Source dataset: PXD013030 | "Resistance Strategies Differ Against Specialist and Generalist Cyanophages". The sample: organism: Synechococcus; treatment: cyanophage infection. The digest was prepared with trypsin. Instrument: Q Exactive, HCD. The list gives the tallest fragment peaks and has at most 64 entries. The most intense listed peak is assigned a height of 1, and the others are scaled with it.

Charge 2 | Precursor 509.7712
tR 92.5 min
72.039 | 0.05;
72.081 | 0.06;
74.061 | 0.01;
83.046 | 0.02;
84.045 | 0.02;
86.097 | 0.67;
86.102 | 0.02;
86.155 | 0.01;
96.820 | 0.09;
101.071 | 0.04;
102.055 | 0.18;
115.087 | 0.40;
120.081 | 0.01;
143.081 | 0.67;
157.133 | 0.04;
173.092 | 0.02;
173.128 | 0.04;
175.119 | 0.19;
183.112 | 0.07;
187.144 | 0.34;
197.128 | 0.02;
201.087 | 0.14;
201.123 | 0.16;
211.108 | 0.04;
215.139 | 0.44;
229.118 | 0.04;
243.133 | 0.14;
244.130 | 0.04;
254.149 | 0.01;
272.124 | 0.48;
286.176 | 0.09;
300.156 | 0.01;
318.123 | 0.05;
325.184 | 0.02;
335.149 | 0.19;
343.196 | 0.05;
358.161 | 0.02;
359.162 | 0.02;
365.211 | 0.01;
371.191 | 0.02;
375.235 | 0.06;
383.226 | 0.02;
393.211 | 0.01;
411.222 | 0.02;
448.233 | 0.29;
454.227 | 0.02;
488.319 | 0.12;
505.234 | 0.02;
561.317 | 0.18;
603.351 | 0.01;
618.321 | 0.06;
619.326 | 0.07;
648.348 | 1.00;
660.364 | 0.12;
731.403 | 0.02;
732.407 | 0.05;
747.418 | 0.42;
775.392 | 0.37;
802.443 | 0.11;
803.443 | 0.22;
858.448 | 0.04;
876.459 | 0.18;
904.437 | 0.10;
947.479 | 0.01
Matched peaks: imm V 72.081 | imm E-H2O 84.045 | imm L/I 86.097 | imm E 102.055 | a2 115.087 | b2 143.081 | internal AE-CO 173.092 | internal SL-CO 173.128 | y1 175.119 | internal SL-H2O 183.112 | internal AE 201.087 | internal SL 201.123 | internal EV-H2O 211.108 | internal EV 229.118 | a3 244.130 | b3 272.124 | internal AEV 300.156 | y2-NH3 318.123 | y2 335.149 | a4 343.196 | b4 371.191 | y3 448.233 | y4 561.317 | y5 648.348 | y6 747.418 | y7-H2O 858.448 | y7 876.459
Proposed sequence: AAEVSLIC(cam)R
Conf.: 99%
Elemental formula: C42H75N13O14S | Theoretical neutral mass: 1017.5277 Da | Error: +0.1 ppm | Residues whose order the peaks leave open: none